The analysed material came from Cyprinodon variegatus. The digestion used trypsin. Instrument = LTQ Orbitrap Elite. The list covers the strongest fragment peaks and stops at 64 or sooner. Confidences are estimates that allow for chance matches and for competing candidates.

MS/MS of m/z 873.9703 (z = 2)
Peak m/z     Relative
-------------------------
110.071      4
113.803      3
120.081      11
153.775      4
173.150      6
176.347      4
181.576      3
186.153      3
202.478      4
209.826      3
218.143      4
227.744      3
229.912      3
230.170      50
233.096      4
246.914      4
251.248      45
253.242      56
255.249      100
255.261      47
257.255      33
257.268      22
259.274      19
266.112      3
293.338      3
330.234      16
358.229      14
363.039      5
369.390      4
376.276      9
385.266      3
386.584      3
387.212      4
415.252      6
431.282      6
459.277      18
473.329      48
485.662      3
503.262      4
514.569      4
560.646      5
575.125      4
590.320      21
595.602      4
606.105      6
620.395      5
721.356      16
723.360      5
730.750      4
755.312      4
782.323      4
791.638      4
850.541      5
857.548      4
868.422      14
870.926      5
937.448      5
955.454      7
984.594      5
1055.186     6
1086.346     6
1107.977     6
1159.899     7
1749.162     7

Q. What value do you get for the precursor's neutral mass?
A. Take the m/z, subtract 1.00728, multiply what remains by 2, and you get 1745.926 Da.

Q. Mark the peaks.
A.
y1: 376.276
y2: 473.329
y3: 620.395
b1: 358.229
b2: 459.277
b3: 590.320
b4: 721.356
b5: 868.422
b6: 955.454
b6-H2O: 937.448
a1: 330.234
a2: 431.282
imm. F: 120.081
cleaved tag: 230.170

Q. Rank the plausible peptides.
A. (+229.16)-QTMMFSATFPK(+229.16) [99%]